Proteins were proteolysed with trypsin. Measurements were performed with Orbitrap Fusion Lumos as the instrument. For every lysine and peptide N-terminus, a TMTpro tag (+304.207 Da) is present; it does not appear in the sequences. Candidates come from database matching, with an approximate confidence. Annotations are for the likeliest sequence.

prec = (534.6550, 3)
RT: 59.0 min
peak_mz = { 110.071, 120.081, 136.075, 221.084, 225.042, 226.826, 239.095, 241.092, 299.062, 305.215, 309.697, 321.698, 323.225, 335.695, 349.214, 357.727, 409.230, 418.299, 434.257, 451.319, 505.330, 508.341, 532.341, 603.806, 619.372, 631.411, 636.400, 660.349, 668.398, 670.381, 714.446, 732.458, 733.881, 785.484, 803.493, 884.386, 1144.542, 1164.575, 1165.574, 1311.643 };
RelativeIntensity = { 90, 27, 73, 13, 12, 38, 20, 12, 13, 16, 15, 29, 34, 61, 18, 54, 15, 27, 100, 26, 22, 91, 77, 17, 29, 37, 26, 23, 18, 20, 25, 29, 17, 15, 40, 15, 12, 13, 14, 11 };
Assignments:
508.341 → y2
532.341 → b2
136.075 → immonium Y
803.493 → b5
631.411 → b3
732.458 → b4
619.372 → y3-NH3
418.299 → b1
636.400 → y3
451.319 → y1
714.446 → b4-H2O
305.215 → whole tag
785.484 → b5-H2O
Ranked matches:
1) INVTAYQGK (0.99)
Modifications: only the fixed ones | Mass error: -0.1 ppm | Matched intensity: 41% | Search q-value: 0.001 | Order taken from the database: none